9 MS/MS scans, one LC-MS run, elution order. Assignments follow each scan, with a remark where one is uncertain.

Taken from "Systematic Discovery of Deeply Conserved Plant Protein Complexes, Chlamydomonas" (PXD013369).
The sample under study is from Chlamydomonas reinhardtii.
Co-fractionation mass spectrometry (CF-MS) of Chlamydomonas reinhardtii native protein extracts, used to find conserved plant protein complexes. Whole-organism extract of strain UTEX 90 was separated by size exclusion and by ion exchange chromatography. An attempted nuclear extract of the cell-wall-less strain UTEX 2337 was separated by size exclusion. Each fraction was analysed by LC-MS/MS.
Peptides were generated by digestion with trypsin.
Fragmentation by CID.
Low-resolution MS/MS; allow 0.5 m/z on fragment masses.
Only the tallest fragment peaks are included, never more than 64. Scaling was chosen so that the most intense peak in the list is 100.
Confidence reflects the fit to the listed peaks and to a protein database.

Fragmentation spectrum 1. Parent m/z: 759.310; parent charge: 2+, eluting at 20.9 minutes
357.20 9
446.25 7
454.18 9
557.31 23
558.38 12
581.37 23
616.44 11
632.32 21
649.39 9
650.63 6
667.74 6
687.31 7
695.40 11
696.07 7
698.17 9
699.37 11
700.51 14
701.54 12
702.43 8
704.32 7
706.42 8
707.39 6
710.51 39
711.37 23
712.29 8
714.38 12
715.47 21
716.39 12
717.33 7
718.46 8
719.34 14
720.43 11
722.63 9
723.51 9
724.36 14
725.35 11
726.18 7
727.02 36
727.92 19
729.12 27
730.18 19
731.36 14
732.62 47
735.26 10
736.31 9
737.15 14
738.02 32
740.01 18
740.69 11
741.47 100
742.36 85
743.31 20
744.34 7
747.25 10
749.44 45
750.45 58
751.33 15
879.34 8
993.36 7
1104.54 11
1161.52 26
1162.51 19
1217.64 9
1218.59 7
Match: SPGDPANC[+57.0215]SPDNMR
Posterior probability: 99%
Species: Chlamydomonas reinhardtii
Peaks accounted for:
357.20: b4
454.18: b5
581.37: y10(2+)
632.32: y5
719.34: y6
750.45: precursor-H2O(2+)
879.34: y7
993.36: y8
1161.52: y10
1162.51: y10 iso1

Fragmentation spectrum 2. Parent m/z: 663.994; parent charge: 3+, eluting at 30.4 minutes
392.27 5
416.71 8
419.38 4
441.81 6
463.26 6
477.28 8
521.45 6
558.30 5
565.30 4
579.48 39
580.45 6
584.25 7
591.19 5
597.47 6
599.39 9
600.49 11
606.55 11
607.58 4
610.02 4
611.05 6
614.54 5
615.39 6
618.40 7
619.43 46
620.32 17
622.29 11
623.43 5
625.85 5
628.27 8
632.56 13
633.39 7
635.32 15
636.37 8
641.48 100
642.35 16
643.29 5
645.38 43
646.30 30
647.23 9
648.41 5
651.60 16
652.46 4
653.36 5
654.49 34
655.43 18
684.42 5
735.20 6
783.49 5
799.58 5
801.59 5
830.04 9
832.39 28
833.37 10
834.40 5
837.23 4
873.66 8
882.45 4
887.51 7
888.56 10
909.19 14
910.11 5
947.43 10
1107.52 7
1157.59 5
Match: KRAEAINVC[+57.0215]DPLTEGC[+57.0215]R as its M+1 isotope
Posterior probability: 99%
Species: Chlamydomonas reinhardtii
Peaks accounted for:
441.81: b8(2+)
579.48: b10(2+)
622.29: y5
623.43: y5 iso1
628.27: b11(2+)
641.48: a6
684.42: b12(2+)
783.49: b7
799.58: b14(2+)
832.39: y7
833.37: y7 iso1
882.45: b8
947.43: y8
1107.52: y9
1157.59: b10

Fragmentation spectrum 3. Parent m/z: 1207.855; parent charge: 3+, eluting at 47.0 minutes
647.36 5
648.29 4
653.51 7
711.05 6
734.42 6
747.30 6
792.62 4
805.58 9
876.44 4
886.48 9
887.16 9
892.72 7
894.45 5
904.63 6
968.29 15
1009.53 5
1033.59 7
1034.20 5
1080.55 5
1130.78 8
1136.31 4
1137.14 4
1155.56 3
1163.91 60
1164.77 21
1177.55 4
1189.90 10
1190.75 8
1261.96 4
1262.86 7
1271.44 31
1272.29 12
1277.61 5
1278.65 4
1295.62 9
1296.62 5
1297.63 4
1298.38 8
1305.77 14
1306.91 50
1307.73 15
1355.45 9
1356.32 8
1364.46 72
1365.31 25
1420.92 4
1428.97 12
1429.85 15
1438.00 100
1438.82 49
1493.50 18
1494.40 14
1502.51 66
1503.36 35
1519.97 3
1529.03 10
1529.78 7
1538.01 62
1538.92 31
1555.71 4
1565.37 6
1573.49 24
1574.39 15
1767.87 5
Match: VDTC[+57.0215]AAEFDANTPYM[+15.9949]YSTYDGNTEVAATNERK as its M+1 isotope
Posterior probability: 35%
Alternatives: VDTC[+57.0215]AAEFDANTPYM[+15.9949]YSTYDGN[+0.9840]TEVAATNERK, probability 35%; VDTC[+57.0215]AAEFDANTPYM[+15.9949]YSTYDGNTEVAATN[+0.9840]ERK, probability 15%
A deamidated peptide is hard to tell from a heavier isotope of the unmodified one.
Species: Chlamydomonas reinhardtii
Peaks accounted for for the leading candidate:
647.36: y5
747.30: b7
876.44: b8-H2O
894.45: b8
1009.53: b9
1033.59: y18(2+)
1080.55: b10
1136.31: y30(3+)
1163.91: y20(2+)
1177.55: b11-NH3
1271.44: y22(2+)
1277.61: b12-H2O
1278.65: b12-H2O iso1
1295.62: b12
1296.62: b12 iso1
1306.91: y23(2+)
1364.46: y24(2+)
1428.97: y25-H2O(2+) or y25-NH3(2+)
1438.00: y25(2+)
1502.51: y26(2+)
1538.01: y27(2+) or b28(2+)
1555.71: b14
1573.49: y28(2+)

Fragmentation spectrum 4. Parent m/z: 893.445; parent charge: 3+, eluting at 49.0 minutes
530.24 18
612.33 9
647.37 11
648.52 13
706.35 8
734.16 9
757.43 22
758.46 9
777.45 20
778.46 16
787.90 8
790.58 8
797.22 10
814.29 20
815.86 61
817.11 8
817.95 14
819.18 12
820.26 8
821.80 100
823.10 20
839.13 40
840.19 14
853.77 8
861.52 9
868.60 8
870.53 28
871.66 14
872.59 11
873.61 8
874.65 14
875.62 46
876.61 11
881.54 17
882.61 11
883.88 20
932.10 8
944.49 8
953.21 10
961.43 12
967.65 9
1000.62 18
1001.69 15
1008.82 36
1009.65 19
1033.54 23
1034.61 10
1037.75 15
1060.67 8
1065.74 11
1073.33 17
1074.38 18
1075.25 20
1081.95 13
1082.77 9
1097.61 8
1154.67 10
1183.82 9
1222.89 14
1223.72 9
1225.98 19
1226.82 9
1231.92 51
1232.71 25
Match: TNPGYAPLHTVYDNTYINLPQASK as its M+1 isotope
Posterior probability: 60%
Alternatives: TNPGYAPLHTVYDN[+0.9840]TYINLPQASK, probability 15%; TN[+0.9840]PGYAPLHTVYDNTYINLPQASK, probability 10%
Species: Chlamydomonas reinhardtii
Peaks accounted for for the leading candidate:
530.24: y5
706.35: b13-H2O(2+)
757.43: y7
758.46: y7 iso1
814.29: b8
821.80: y22(3+)
823.10: b15(2+)
870.53: y8
871.66: y8 iso1
961.43: b17(2+)
1033.54: y9
1034.61: y9 iso1
1037.75: y18(2+)
1154.67: y20(2+)
1231.92: y22(2+)

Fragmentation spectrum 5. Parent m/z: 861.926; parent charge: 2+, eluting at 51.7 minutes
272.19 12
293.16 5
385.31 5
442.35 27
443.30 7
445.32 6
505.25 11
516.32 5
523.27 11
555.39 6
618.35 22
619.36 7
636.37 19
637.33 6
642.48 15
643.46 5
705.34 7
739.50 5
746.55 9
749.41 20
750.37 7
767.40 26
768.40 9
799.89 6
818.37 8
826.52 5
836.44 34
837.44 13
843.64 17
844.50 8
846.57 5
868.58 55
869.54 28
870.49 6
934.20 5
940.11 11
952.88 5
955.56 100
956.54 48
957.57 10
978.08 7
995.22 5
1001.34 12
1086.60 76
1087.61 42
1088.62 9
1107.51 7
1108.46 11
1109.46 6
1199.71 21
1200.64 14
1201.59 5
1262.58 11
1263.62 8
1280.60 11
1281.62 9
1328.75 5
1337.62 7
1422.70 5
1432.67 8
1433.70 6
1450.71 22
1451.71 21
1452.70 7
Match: ETYEIMSPESIGLPR as its M+1 isotope
Posterior probability: 99%
Species: Chlamydomonas reinhardtii
Peaks accounted for:
272.19: y2
385.31: y3
442.35: y4
443.30: y4 iso1
505.25: b4-H2O
523.27: b4
555.39: y5
618.35: b5-H2O
636.37: b5
637.33: b5 iso1
642.48: y6
643.46: y6 iso1
739.50: a6
746.55: y13(2+)
749.41: b6-H2O
767.40: b6
768.40: b6 iso1
826.52: a7
836.44: b7-H2O
837.44: b7-H2O iso1
868.58: y8
869.54: y8 iso1
955.56: y9
956.54: y9 iso1
1086.60: y10
1087.61: y10 iso1
1199.71: y11
1200.64: y11 iso1
1262.58: b11-H2O
1263.62: b11-H2O iso1
1280.60: b11
1281.62: b11 iso1
1328.75: y12
1337.62: b12
1422.70: a13
1432.67: b13-H2O
1433.70: b13-H2O iso1
1450.71: b13
1451.71: b13 iso1

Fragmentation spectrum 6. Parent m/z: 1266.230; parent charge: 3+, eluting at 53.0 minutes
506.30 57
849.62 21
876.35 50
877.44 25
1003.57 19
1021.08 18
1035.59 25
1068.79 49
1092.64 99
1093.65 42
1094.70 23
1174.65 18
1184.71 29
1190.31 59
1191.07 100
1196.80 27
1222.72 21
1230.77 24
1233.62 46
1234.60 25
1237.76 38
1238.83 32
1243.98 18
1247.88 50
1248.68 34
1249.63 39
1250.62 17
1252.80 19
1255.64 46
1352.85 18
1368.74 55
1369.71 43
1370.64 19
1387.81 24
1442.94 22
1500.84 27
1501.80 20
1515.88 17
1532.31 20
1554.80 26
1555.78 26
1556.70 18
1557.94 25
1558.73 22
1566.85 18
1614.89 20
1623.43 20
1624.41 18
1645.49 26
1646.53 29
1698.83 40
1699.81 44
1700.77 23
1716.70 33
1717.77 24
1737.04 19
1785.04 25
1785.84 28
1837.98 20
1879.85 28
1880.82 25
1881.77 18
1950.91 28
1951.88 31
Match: EPPPEMNVQNMHNSEYAQGSWLYGGETLEPFDK as its M+2 isotope
Posterior probability: 35%
Alternatives: EPPPEMNVQNMHN[+0.9840]SEYAQGSWLYGGETLEPFDK as its M+1 isotope, probability 35%; EPPPEMNVQN[+0.9840]MHNSEYAQGSWLYGGETLEPFDK as its M+1 isotope, probability 10%; EPPPEMNVQNMHNSEYAQ[+0.9840]GSWLYGGETLEPFDK as its M+1 isotope, probability 10%
A deamidated peptide is hard to tell from a heavier isotope of the unmodified one.
Species: Chlamydomonas reinhardtii
Peaks accounted for for the leading candidate:
506.30: y4
849.62: y7
876.35: b8-H2O
1035.59: y9
1092.64: y10
1093.65: y10 iso1
1190.31: y31(3+)
1222.72: y32(3+)
1249.63: b11-H2O
1250.62: b11-H2O iso1
1255.64: y11
1368.74: y12
1369.71: y12 iso1
1500.84: y26(2+)
1554.80: y13
1555.78: y13 iso1
1557.94: y27(2+)
1623.43: y28(2+)
1645.49: b29(2+)
1698.83: y15
1699.81: y15 iso1
1716.70: b15-H2O
1785.04: y31(2+)
1879.85: b16-H2O
1880.82: b16-H2O iso1
1950.91: b17-H2O
1951.88: b17-H2O iso1

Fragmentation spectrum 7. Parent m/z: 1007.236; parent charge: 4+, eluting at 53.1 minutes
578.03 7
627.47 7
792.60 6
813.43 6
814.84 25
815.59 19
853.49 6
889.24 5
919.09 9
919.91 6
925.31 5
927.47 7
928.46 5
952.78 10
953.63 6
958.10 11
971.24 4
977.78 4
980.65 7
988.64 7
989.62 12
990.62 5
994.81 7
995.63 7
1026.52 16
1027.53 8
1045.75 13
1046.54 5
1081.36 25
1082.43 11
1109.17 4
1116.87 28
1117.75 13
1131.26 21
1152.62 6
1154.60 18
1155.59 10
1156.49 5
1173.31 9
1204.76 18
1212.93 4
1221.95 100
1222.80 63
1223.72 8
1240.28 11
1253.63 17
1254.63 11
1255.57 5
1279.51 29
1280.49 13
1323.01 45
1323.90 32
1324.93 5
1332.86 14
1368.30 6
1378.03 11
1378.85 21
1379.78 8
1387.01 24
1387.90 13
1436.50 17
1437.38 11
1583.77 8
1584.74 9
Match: SQSHMLENVQVQSDPIAAADGAHAIC[+57.0215]VLTEWDEFKK as its M+1 isotope
Posterior probability: 90%
Species: Chlamydomonas reinhardtii
Peaks accounted for:
578.03: b10(2+)
627.47: b11(2+)
792.60: b14(2+)
813.43: b7
927.47: b8
928.46: b8 iso1
952.78: y16(2+)
958.10: y26(3+)
1026.52: b9
1027.53: b9 iso1
1045.75: y18(2+)
1081.36: y19(2+) or b21-H2O(2+)
1116.87: y20(2+) or b22-H2O(2+)
1154.60: b10
1155.59: b10 iso1
1173.31: y21(2+)
1221.95: y22(2+)
1253.63: b11
1254.63: b11 iso1
1279.51: y23(2+)
1323.01: y24(2+)
1387.01: y25(2+)
1436.50: y26(2+)
1583.77: b14
1584.74: b14 iso1

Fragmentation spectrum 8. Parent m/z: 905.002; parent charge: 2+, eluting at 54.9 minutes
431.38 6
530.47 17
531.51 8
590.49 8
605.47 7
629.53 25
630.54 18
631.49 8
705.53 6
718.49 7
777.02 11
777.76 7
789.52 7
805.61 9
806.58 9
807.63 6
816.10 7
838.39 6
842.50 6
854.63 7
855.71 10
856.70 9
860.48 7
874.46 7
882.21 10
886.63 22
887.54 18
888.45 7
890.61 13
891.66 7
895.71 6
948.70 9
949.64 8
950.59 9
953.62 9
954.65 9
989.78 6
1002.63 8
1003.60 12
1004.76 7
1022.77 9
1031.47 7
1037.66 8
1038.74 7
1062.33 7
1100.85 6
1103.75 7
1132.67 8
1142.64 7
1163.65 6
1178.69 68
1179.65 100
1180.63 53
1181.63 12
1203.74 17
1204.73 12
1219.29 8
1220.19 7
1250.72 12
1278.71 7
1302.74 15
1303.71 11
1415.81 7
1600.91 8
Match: SPAHLVAELTTLTADLR as its M+1 isotope
Posterior probability: 90%
Species: Chlamydomonas reinhardtii
Peaks accounted for:
605.47: b6
777.02: y14(2+)
789.52: y7
805.61: b8
890.61: y8
891.66: y8 iso1
895.71: precursor-H2O(2+)
1003.60: y9
1004.76: y9 iso1
1132.67: y10
1203.74: y11
1204.73: y11 iso1
1302.74: y12
1303.71: y12 iso1
1415.81: y13

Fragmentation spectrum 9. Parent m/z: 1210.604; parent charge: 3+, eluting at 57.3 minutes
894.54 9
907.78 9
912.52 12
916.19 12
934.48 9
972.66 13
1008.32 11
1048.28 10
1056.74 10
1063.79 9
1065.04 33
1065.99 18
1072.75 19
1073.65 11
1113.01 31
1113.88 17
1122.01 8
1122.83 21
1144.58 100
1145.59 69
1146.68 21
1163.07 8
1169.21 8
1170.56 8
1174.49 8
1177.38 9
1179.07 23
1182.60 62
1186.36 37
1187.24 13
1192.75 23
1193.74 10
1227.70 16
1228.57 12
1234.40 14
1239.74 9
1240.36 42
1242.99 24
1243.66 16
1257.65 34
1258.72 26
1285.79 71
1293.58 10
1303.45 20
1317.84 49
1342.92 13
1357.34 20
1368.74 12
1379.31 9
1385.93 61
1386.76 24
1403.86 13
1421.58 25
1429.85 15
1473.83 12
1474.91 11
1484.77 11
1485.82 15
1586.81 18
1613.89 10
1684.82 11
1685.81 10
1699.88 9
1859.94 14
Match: LILGTHTSDNEQNYLMIAEVQLPLEESELDGR as its M+2 isotope
Posterior probability: 90%
Species: Chlamydomonas reinhardtii
Peaks accounted for:
916.19: b16(2+)
934.48: y8
972.66: b17(2+)
1008.32: b18(2+)
1063.79: b19-H2O(2+)
1072.75: b19(2+)
1113.01: b20-H2O(2+)
1122.01: b20(2+)
1144.58: y10
1145.59: y10 iso1
1186.36: b21(2+)
1239.74: y11-H2O
1242.99: b22(2+)
1257.65: y11
1258.72: y11 iso1
1368.74: y12-NH3
1385.93: y12
1386.76: y12 iso1
1484.77: y13
1586.81: b14
1613.89: y14
1684.82: y15
1685.81: y15 iso1
1699.88: b15